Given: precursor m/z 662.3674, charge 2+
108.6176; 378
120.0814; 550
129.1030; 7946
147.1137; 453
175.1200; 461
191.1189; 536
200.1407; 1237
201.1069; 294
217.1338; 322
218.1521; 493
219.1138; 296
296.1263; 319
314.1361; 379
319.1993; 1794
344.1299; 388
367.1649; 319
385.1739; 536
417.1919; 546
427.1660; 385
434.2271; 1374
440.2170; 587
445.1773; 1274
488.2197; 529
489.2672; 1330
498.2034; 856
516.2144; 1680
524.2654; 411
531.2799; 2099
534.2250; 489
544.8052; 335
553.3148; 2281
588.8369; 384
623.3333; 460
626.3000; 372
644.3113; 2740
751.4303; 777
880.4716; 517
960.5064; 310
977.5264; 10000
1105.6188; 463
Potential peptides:
1. FAKPEKVYWR (very high)
Mods: none | Molecular formula: C65H94N16O14 | Precursor mass error: +5.1 ppm | Intensity explained: 43% | Bond coverage: 8 of 9 | Cleavage: one end was not made by the enzyme | Order not fixed by the main ion series: Y8-W9
Marked peaks: 120.0814 (imm(F)) | 175.1200 (y1) | 191.1189 (a2) | 200.1407 (AK internal) | 219.1138 (b2) | 489.2672 (y7^2) | 524.2654 (y3) | 544.8052 (y8-17^2) | 553.3148 (y8^2) | 588.8369 (y9^2) | 623.3333 (y4) | 751.4303 (y5) | 880.4716 (y6) | 960.5064 (y7-17) | 977.5264 (y7) | 1105.6188 (y8)

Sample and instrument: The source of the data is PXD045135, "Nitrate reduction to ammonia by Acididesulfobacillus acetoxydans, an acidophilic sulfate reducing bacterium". Organism(s): Acididesulfobacillus acetoxydans. The proteins underwent trypsin digestion. Fragment spectra were generated by HCD and measured on Orbitrap Exploris 480.